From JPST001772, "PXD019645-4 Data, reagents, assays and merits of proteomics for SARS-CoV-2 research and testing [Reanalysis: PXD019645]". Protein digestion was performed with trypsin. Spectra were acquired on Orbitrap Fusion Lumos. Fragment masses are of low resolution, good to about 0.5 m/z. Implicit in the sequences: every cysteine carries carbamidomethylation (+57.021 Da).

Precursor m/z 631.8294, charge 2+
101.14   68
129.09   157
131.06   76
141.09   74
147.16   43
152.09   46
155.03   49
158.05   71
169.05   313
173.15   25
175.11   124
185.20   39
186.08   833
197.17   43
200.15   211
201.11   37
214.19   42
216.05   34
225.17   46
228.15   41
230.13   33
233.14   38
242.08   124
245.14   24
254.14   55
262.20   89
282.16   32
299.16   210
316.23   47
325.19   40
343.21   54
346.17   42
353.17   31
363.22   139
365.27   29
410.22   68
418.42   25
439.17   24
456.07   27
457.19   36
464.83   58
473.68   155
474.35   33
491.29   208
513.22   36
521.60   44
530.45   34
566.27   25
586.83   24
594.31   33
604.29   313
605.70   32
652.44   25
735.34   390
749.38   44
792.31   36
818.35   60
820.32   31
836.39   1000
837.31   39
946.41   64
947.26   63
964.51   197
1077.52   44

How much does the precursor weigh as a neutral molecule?
1261.644 Da [(m/z − 1.00728) × 2].

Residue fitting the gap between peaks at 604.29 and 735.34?
Gap of 131.05 observed, consistent with residue mass 131.04 for methionine (M).

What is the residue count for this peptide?
11 residues long.

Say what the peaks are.
y(1) +R (175.11); y(2) +S (262.20); y(3) +T (363.22); y(4) +Q (491.29); y(5) +L (604.29); y(6) +M (735.34); y(7) +T (836.39); y(8) +Q (964.51); y(9) +L (1077.52); b(2) +GQ (186.08); b(3) +L (299.16); y(2)-17 (245.14); y(3)-17 (346.17); y(7)-18 (818.35); y(8)-18 (946.41); y(8)-18^2 (473.68); b(2)-17 (169.05); b(3)-17 (282.16); b(4)-17 (410.22); y(7) M+1 (837.31)

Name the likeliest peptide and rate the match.
GQLQTMLQTSR (prob. 99%)

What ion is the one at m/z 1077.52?
The peak at m/z 1077.52 belongs to y(9), i.e. the last 9 residues (LQTMLQTSR), charge 1+.

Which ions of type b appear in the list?
b2 and b3.